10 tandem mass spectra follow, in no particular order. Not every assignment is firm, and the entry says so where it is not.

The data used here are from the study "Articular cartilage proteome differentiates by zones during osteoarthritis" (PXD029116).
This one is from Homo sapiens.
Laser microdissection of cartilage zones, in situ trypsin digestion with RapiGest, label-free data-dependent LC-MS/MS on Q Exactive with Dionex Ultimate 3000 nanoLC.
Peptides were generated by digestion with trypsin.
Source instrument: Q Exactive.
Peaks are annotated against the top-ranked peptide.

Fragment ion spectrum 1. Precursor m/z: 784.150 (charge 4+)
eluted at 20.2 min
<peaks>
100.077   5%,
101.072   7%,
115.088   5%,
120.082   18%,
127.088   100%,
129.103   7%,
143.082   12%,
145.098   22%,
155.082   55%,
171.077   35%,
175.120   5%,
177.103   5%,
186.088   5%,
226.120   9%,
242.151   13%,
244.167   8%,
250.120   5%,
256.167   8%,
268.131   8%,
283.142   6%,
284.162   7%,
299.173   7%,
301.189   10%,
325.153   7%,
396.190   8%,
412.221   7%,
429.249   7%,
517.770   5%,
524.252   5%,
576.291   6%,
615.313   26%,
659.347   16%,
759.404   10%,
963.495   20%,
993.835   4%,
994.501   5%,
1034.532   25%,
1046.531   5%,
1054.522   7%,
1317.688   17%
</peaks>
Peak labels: none made
Call: unassigned

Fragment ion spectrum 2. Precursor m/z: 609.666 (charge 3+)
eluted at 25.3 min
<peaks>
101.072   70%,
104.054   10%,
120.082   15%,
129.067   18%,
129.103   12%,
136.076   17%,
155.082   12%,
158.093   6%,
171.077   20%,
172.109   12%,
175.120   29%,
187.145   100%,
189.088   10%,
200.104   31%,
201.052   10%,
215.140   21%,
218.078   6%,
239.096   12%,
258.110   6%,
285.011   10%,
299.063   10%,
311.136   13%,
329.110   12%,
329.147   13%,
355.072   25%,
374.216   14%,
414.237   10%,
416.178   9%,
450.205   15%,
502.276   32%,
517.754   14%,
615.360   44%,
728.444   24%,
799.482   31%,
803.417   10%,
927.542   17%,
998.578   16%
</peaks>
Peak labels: 175.120: y1; 374.216: y3; 502.276: y4; 615.360: y5; 728.444: y6; 799.482: y7; 927.542: y8; 998.578: y9; 215.140: b2; 158.093: y1-NH3; 187.145: a2; 172.109: int AQ-CO; 200.104: int AQ; 258.110: int QE; 311.136: int AQE-H2O; 329.147: int AQE; 416.178: int SAQE; 101.072: immonium Q
Call: TISAQEAQAQAILQQAR [99%]

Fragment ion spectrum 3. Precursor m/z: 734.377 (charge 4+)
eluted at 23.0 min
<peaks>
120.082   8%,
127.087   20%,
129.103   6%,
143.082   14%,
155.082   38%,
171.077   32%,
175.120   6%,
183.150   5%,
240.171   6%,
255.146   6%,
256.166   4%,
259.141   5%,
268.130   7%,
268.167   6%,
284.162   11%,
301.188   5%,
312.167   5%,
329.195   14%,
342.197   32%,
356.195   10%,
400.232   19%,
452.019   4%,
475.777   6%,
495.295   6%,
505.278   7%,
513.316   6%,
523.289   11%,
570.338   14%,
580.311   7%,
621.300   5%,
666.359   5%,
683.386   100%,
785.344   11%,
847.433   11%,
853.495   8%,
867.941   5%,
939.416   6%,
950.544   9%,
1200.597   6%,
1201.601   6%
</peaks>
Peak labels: 175.120: y1; 329.195: y3; 400.232: y4; 513.316: y5; 570.338: y6; 683.386: y7; 342.197: y7²⁺; 853.495: y9; 950.544: y10; 475.777: y10²⁺; 867.941: y19²⁺; 155.082: b2; 523.289: b6; 580.311: b7; 847.433: b10; 1200.597: b14; 255.146: y2-NH3; 312.167: y3-NH3; 666.359: y7-NH3; 505.278: b6-H2O; 127.087: a2; 495.295: a6; 143.082: int P(+15.99)G-CO; 171.077: int P(+15.99)G; 268.130: int GPP(+15.99); 268.167: int GPI; 284.162: int GLP(+15.99); 1201.601: b14 13C
Call: GPTGPIGPP(+15.99)GPAGQP(+15.99)GDKGEGGAPGLP(+15.99)GIAGPR [35%]

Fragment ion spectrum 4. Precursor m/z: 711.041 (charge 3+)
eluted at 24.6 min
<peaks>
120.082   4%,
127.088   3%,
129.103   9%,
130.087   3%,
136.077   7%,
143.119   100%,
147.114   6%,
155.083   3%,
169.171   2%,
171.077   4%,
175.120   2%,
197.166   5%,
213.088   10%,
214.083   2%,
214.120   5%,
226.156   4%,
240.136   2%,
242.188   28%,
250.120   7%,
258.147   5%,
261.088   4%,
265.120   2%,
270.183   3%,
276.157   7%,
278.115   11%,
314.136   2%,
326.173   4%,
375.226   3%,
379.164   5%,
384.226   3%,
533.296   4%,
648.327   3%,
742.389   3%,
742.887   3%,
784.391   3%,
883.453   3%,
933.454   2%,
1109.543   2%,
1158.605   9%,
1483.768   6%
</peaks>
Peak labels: 147.114: y1; 276.157: y2; 375.226: y3; 533.296: y5; 933.454: y9; 1158.605: y11; 270.183: b2; 384.226: b3; 129.103: y1-H2O; 130.087: y1-NH3; 258.147: y2-H2O; 143.119: a1; 242.188: a2; 213.088: int PD; 214.120: int VN; 226.156: int PK; 250.120: int NY-CO; 265.120: int YT; 278.115: int NY; 314.136: int TPD; 326.173: int PDL; 379.164: int NYT; 136.077: immonium Y
Call: (+57.02)-IVNYTPDLPKDAVDSAVEK [75%]

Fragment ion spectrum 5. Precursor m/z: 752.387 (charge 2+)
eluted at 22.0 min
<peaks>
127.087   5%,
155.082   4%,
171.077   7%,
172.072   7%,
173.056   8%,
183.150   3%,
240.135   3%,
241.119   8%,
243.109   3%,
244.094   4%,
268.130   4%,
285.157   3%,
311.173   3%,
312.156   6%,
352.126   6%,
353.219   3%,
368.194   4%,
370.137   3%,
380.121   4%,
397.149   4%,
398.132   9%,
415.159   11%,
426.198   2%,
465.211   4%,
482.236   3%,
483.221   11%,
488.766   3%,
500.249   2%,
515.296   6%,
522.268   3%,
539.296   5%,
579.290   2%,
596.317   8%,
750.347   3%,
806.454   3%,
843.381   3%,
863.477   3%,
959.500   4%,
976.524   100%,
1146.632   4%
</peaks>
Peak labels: 539.296: y5; 596.317: y6; 806.454: y8; 863.477: y9; 976.524: y10; 488.766: y10²⁺; 1146.632: y12; 173.056: b2; 244.094: b3; 415.159: b5; 522.268: y5-NH3; 579.290: y6-NH3; 959.500: y10-NH3; 397.149: b5-H2O; 398.132: b5-NH3; 127.087: int GP-CO; 155.082: int GP; 171.077: int P(+15.99)G; 172.072: int NG; 243.109: int GAN; 268.130: int P(+15.99)GP; 285.157: int NGI
Call: DGANGIP(+15.99)GPIGPP(+15.99)GPR [65%]

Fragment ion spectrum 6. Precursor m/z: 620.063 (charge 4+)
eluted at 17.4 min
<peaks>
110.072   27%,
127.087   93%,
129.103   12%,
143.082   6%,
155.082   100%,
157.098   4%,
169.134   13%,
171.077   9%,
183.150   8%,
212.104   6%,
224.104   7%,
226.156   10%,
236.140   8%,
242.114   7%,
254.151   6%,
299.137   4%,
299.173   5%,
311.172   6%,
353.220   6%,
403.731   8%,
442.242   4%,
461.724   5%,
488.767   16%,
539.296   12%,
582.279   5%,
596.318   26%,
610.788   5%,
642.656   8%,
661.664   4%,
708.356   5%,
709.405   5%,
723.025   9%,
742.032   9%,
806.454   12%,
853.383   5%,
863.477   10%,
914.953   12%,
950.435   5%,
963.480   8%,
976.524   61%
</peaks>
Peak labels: 442.242: y4; 539.296: y5; 596.318: y6; 709.405: y7; 806.454: y8; 403.731: y8²⁺; 863.477: y9; 976.524: y10; 488.767: y10²⁺; 708.356: y15²⁺; 914.953: y19²⁺; 963.480: y20²⁺; 642.656: y20³⁺; 661.664: y21³⁺; 723.025: y23³⁺; 742.032: y24³⁺; 155.082: b2; 254.151: b3; 311.172: b4; 236.140: b3-H2O; 127.087: a2; 226.156: a3; 129.103: int VG-CO; 143.082: int P(+15.99)G-CO; 157.098: int VG; 171.077: int P(+15.99)G; 224.104: int GPS-H2O; 242.114: int GPS; 299.137: int GPSG; 299.173: int P(+15.99)GK; 110.072: immonium H
Call: GPVGPSGPP(+15.99)GKDGTSGHP(+15.99)GPIGPP(+15.99)GPR [65%]

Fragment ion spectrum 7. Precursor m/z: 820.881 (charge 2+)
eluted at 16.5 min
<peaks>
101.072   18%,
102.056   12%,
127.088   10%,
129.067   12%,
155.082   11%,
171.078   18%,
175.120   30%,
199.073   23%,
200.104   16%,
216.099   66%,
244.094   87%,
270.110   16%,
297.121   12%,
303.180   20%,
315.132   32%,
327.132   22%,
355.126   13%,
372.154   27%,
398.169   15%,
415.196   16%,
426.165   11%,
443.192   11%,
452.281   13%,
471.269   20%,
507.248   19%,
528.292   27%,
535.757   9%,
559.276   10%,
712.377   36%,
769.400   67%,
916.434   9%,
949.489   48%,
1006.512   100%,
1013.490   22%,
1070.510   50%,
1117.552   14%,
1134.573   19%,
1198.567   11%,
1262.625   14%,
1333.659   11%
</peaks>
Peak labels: 175.120: y1; 303.180: y3; 471.269: y5; 528.292: y6; 712.377: y8; 769.400: y9; 916.434: y10; 1013.490: y11; 507.248: y11²⁺; 1070.510: y12; 535.757: y12²⁺; 1198.567: y13; 244.094: b2; 315.132: b3; 372.154: b4; 443.192: b5; 949.489: y11-CH4SO; 1006.512: y12-CH4SO; 1134.573: y13-CH4SO; 1262.625: y15-CH4SO; 297.121: b3-H2O; 216.099: a2; 415.196: a5; 127.088: int GP-CO; 129.067: int AG; 155.082: int GP; 200.104: int AQ; 101.072: immonium Q; 102.056: immonium E
Call: (+57.02)-GEAGAQGPM(+15.99)GPSGPAGAR [60%]

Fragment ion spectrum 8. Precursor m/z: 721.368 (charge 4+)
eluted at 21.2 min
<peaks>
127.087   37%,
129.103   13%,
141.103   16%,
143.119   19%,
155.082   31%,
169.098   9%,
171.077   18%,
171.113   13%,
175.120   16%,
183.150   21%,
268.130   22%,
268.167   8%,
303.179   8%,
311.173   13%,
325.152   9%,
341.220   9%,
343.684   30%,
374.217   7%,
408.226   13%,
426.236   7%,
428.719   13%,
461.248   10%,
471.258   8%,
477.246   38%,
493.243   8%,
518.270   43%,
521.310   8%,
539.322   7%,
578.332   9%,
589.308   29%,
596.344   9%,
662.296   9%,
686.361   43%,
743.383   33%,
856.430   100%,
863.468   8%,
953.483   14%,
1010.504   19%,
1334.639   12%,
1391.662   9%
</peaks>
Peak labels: 175.120: y1; 303.179: y3; 374.217: y4; 461.248: y5; 518.270: y6; 589.308: y7; 686.361: y8; 343.684: y8²⁺; 743.383: y9; 856.430: y10; 428.719: y10²⁺; 953.483: y11; 477.246: y11²⁺; 1010.504: y12; 171.113: b2; 426.236: b5; 539.322: b6; 596.344: b7; 863.468: b10; 311.173: b4-H2O; 408.226: b5-H2O; 521.310: b6-H2O; 578.332: b7-H2O; 143.119: a2; 127.087: int GP-CO; 141.103: int PA-CO; 155.082: int GP; 169.098: int PA; 171.077: int P(+15.99)G; 268.130: int GPP(+15.99); 268.167: int GPI; 325.152: int GPP(+15.99)G; 493.243: int PP(+15.99)GPAG
Call: GLTGPIGPP(+15.99)GPAGANGEKGEVGPP(+15.99)GPAGSAGAR [65%]

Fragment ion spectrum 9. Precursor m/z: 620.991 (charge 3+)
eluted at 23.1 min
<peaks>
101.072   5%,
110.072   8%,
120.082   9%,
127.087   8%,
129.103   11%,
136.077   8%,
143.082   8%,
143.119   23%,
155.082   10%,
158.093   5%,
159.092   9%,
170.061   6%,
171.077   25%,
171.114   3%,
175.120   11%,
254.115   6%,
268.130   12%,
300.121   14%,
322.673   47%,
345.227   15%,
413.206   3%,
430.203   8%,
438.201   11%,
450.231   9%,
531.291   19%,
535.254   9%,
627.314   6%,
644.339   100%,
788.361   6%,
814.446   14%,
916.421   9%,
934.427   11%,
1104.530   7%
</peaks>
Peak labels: 175.120: y1; 345.227: y3; 531.291: y5; 644.339: y6; 322.673: y6²⁺; 814.446: y8; 171.114: b2; 1104.530: b13; 158.093: y1-NH3; 627.314: y6-NH3; 143.119: a2; 127.087: int GP-CO; 143.082: int P(+15.99)G-CO; 155.082: int GP; 171.077: int P(+15.99)G; 268.130: int P(+15.99)GP; 300.121: int P(+15.99)GE; 413.206: int LP(+15.99)GE; 438.201: int P(+15.99)GPP(+15.99)G; 535.254: int P(+15.99)GPP(+15.99)GP
Call: GIP(+15.99)GPP(+15.99)GPP(+15.99)GTAGLP(+15.99)GELGR [30%]

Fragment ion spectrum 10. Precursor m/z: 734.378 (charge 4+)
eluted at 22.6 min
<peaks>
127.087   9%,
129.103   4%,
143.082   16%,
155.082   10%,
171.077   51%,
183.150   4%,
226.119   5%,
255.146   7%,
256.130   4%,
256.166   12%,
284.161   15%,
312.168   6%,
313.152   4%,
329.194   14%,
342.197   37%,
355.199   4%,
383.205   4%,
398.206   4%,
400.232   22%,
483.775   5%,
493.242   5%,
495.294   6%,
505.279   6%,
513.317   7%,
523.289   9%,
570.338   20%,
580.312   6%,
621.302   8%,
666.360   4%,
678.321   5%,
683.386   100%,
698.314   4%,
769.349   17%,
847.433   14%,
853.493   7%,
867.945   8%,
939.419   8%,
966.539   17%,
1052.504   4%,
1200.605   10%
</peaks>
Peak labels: 329.194: y3; 400.232: y4; 513.317: y5; 570.338: y6; 683.386: y7; 342.197: y7²⁺; 853.493: y9; 966.539: y10; 483.775: y10²⁺; 867.945: y19²⁺; 155.082: b2; 256.130: b3; 313.152: b4; 523.289: b6; 580.312: b7; 847.433: b10; 1200.605: b14; 255.146: y2-NH3; 312.168: y3-NH3; 383.205: y4-NH3; 666.360: y7-NH3; 505.279: b6-H2O; 127.087: a2; 495.294: a6; 143.082: int P(+15.99)G-CO; 171.077: int P(+15.99)G; 226.119: int QP; 284.161: int P(+15.99)GL; 355.199: int AP(+15.99)GL; 398.206: int PGDK; 493.242: int PP(+15.99)GPAG
Call: GPTGPIGPP(+15.99)GPAGQPGDKGEGGAP(+15.99)GLP(+15.99)GIAGPR [35%]